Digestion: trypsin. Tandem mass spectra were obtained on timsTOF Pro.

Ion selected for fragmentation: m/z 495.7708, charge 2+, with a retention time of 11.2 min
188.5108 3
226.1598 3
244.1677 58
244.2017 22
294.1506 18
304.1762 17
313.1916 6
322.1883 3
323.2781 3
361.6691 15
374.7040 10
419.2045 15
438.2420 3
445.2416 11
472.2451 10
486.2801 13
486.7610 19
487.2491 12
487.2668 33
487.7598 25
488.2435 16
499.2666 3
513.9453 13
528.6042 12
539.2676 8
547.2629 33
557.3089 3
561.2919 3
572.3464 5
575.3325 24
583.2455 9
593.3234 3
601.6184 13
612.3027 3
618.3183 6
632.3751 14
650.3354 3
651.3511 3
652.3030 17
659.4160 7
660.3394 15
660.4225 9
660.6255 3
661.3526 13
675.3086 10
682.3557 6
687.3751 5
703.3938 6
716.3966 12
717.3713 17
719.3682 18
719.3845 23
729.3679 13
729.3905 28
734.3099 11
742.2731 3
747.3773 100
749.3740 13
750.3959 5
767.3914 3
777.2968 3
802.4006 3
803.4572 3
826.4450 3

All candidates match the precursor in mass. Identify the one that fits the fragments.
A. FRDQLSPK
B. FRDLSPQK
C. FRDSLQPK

A (FRDQLSPK). A count of matched b and y ions gives 8 for A, 4 for B and 6 for C.

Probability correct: 98%
Identified fragments: 244.1677 [y2], 572.3464 [y5], 687.3751 [y6], 304.1762 [b2], 419.2045 [b3], 547.2629 [b4], 660.3394 [b5], 747.3773 [b6], 313.1916 [y3-H2O], 826.4450 [y7-NH3], 729.3679 [b6-H2O], 719.3845 [a6], 486.7610 [prec-H2O++], 487.2668 [prec-NH3++]